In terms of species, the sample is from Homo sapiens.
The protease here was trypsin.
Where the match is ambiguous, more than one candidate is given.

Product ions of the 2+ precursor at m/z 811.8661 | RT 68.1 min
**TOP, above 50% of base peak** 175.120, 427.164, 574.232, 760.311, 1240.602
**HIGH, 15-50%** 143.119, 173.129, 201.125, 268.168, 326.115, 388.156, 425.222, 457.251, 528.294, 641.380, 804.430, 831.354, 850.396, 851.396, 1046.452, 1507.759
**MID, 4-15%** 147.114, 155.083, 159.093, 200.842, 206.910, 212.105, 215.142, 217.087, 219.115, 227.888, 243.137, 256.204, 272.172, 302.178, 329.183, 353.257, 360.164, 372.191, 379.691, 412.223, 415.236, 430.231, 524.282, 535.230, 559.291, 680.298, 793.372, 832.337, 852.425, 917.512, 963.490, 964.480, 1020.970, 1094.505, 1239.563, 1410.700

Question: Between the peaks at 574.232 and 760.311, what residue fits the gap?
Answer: The difference is 186.079, which corresponds to tryptophan (W), residue mass 186.079.

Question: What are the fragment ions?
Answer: y1 (175.120), y2 (326.115), y3 (427.164), y4 (574.232), y5 (760.311), y6 (831.354), y8 (1046.452), b2 (201.125), b3 (329.183), b4 (430.231), b4-H2O (412.223), b5-H2O (559.291), a2 (173.129), W immonium (159.093)

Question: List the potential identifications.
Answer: SLQTFSQAWFTC(+47.98)R
Confidence in the match: strong, 90%

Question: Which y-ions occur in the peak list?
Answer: y1, y2, y3, y4, y5, y6 and y8.

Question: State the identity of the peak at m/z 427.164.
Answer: The peak at m/z 427.164 is assigned to y3, which represents the last 3 residues (TCR), charge 1+.

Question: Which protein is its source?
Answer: Bone marrow proteoglycan (PRG2, P13727), residues 114 to 126.

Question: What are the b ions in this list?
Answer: b2, b3 and b4.